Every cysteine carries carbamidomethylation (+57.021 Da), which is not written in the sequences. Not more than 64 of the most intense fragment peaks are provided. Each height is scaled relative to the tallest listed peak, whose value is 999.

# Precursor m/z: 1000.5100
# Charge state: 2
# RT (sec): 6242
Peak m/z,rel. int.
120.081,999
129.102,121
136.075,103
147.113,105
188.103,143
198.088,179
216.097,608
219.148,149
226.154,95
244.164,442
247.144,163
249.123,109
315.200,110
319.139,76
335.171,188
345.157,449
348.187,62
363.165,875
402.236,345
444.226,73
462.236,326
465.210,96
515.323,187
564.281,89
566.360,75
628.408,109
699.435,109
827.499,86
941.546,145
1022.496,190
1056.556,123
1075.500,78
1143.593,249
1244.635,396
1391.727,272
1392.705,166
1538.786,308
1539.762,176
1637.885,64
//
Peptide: NTFVFFTSDNGAALISAPK [secure, 99%]
Modified residues: none; Precursor mass error: +0.2 ppm; Cleavages seen: 16 of 18; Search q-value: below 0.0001; Taxon: Rattus norvegicus; Precursor neutral mass: 1999.005 Da; Stretches of unproven order: N1-T2, G11-A12
Fragment assignments: 120.08 -> imm(F), 129.10 -> y1-18, 147.11 -> y1, 188.10 -> a2, 198.09 -> b2-18, 216.10 -> b2, 219.15 -> internal FV-28, 226.15 -> y2-18, 244.16 -> y2, 247.14 -> internal FV, 249.12 -> internal TF, 315.20 -> y3, 335.17 -> a3, 345.16 -> b3-18, 363.17 -> b3, 402.24 -> y4, 444.23 -> b4-18, 462.24 -> b4, 515.32 -> y5, 628.41 -> y6, 699.44 -> y7, 827.50 -> y9, 941.55 -> y10, 1056.56 -> y11, 1143.59 -> y12, 1244.64 -> y13, 1391.73 -> y14, 1538.79 -> y15, 1637.89 -> y16

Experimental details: The analysed material came from Rattus norvegicus. The study asks how sympathetic neurons affect cardiomyocyte network dynamics and conduction, using neonatal rat cardiomyocyte monocultures and sympathetic stellate neuron–cardiomyocyte co-cultures. Label-free proteomics compared co-cultures with myocyte monocultures. Only the co-culture runs are in this set. Proteolytic enzyme: trypsin. Recorded on Q Exactive.